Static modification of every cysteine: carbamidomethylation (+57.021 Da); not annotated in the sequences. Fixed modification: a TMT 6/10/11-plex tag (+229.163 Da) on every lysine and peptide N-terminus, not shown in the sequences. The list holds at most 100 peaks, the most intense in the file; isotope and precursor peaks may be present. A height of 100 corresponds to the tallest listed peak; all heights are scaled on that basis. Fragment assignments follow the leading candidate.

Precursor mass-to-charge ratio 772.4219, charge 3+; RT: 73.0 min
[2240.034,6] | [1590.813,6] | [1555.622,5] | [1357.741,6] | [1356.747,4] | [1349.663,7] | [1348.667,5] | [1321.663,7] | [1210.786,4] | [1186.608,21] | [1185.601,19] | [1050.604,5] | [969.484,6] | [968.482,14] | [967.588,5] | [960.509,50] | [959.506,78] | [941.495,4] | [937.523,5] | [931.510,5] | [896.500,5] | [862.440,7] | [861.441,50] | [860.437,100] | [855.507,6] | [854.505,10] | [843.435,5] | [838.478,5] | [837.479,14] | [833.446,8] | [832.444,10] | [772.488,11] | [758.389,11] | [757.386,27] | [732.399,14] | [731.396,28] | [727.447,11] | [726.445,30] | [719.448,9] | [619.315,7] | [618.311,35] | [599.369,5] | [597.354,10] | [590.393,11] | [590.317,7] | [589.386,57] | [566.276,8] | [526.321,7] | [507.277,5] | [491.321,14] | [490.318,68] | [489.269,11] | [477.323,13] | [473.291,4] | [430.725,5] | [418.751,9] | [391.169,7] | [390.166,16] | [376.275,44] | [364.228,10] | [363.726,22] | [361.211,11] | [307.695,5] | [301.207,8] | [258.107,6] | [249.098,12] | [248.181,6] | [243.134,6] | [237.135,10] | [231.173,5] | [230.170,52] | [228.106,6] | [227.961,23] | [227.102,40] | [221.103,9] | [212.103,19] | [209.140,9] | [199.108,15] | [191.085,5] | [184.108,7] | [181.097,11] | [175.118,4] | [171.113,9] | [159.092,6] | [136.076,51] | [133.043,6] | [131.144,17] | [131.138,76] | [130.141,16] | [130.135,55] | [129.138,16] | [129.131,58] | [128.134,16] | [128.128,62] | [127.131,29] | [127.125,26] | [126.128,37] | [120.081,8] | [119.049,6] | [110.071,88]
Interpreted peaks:
immonium H: 110.07
tag reporter: 126.13
tag reporter: 127.13
tag reporter: 127.13
tag reporter: 128.13
tag reporter: 128.13
tag reporter: 129.13
tag reporter: 129.14
tag reporter: 130.14
tag reporter: 130.14
tag reporter: 131.14
tag reporter: 131.14
immonium Y: 136.08
PE-CO internal: 199.11
HV-CO internal: 209.14
PE internal: 227.10
PE internal iso1: 228.11
whole tag: 230.17
whole tag iso1: 231.17
HV internal: 237.14
EL internal: 243.13
QE internal: 258.11
b1: 361.21
y4^2+: 363.73
y4^2+ iso1: 364.23
y1: 376.28
PEY internal: 390.17
PEY internal iso1: 391.17
y2-NH3: 473.29
b2: 489.27
y2: 490.32
y2 iso1: 491.32
y3: 589.39
a3: 590.32
y3 iso1: 590.39
b3: 618.31
b3 iso1: 619.32
y4: 726.45
y4 iso1: 727.45
b4: 731.40
b4 iso1: 732.40
a5: 832.44
a5 iso1: 833.45
y5-NH3: 837.48
y5-NH3 iso1: 838.48
y5: 854.51
y5 iso1: 855.51
b5: 860.44
b5 iso1: 861.44
b5 iso2: 862.44
a6: 931.51
b6-H2O: 941.50
b6: 959.51
b6 iso1: 960.51
y6: 967.59
b8: 1185.60
b8 iso1: 1186.61
b9: 1348.67
b9 iso1: 1349.66
y9: 1356.75
y9 iso1: 1357.74
ID: MQELEVPEYLQHVNK
Certainty: 99%
Molecular formula: C98[13C]8H169N23[15N]2O30S
Theoretical neutral mass: 2314.2397 Da
Precursor error: +1.8 ppm
Share of listed intensity explained: 82%
Cleavages seen: 13 of 14
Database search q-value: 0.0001
Taxon: Drosophila melanogaster
Observed mass: 2314.244 Da
Order not shown by the fragments: P7-E8

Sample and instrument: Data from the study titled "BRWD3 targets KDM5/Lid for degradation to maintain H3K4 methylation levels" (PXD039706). The sample was prepared from Drosophila melanogaster. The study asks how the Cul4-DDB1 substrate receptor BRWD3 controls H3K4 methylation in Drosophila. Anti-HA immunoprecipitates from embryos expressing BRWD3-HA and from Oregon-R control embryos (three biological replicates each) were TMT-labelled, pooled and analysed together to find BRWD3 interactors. Sample conditions: material: embryos; time: 18-24 h after egg laying; extract: anti-HA immunoprecipitation; mixed conditions: BRWD3-HA IP and Oregon-R control IP, 3 replicates each. Protease: trypsin. Precursors were fragmented using HCD; instrument: Orbitrap Fusion.